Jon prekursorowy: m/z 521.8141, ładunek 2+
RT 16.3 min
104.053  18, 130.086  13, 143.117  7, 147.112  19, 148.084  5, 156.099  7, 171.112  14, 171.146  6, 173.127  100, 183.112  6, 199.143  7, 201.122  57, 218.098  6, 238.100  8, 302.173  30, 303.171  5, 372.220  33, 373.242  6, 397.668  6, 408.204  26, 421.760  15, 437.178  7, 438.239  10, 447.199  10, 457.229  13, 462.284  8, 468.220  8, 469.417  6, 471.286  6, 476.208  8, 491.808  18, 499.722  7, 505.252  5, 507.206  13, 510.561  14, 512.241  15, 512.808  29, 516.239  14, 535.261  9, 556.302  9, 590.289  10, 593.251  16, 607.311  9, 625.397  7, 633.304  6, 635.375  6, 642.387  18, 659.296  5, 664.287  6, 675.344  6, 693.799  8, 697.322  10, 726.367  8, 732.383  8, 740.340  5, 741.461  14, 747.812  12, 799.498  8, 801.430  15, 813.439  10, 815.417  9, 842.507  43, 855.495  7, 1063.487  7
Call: TVTVK[Carbamyl]VPQK (fairly high)
Formula: C46H83N13O14
Calculated monoisotopic mass: 1041.6182 Da
Error: -4.4 ppm
Cleavages seen: 6 of 8
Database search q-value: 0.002
Measured neutral mass: 1041.614 Da
Stretches of unproven order: T1-V2, P7-Q8
Peak assignments: y1 147.112 | y3 372.220 | y4 471.286 | y5 642.387 | y6 741.461 | y7 842.507 | y7++ 421.760 | b2 201.122 | b3 302.173 | y1-NH3 130.086 | y8-H2O++ 462.284 | b2-H2O 183.112 | a2 173.127 | p-H2O++ 512.808

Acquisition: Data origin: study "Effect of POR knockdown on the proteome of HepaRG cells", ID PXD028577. Source species: Homo sapiens. The sample: strain: HepaRG; material: differentiated HepaRG cells. Digestion was done with trypsin. For these measurements the instrument was 6550 iFunnel Q-TOF LC/MS.